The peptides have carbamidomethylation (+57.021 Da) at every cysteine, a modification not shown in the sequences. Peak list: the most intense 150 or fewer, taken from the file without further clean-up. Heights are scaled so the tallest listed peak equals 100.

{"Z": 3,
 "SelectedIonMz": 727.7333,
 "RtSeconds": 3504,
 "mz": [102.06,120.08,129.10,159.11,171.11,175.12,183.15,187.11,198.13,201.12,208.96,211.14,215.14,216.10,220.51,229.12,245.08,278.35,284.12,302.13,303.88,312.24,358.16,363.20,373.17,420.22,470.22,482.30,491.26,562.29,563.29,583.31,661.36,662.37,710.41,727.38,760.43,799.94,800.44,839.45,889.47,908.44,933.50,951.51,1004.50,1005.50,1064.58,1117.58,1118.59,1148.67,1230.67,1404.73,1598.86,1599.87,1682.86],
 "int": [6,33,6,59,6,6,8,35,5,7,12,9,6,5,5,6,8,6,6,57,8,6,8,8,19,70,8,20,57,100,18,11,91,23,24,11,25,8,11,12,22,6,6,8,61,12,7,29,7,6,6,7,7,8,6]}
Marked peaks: 102.06 immonium E; 159.11 a2; 171.11 internal VA; 175.12 y1; 183.15 internal PL-28; 187.11 b2; 201.12 internal LD-28; 211.14 internal PL; 215.14 internal TL; 229.12 internal LD; 245.08 internal DE; 284.12 b3-18; 302.13 b3; 358.16 internal LDE; 363.20 y3; 373.17 b4; 420.22 y4; 470.22 b5; 482.30 internal PGTLL; 491.26 y5; 562.29 y6; 563.29 y6 M+1; 583.31 b6; 661.36 y7; 662.37 y7 M+1; 760.43 y8; 799.94 y16^2; 800.44 y16^2 M+1; 889.47 y9; 933.50 b10-18; 951.51 b10; 1004.50 y10; 1005.50 y10 M+1; 1117.58 y11; 1118.59 y11 M+1; 1230.67 y12; 1598.86 y16; 1599.87 y16 M+1
Candidate: SVDAPLPGTLLLDEVVAAGSTR (confidence 0.99)
Modifications: none; Molecular formula: C95H161N25O33; Calculated monoisotopic mass: 2180.1689 Da; Error: +4.2 ppm; From protein: Medium-chain acyl-CoA ligase ACSF2, mitochondrial (ACSF2, Q96CM8); Protein positions: 218-239; Protein's organism: Homo sapiens; Measured neutral mass: 2180.178 Da

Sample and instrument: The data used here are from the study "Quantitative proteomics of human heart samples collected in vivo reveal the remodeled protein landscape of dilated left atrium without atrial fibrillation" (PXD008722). Sample origin: Homo sapiens. Sample conditions: material: right atrium biopsy; clinical group: mitral valve regurgitation; fraction: 1. Digestion enzyme: trypsin. How were the spectra acquired? On Q Exactive, using HCD.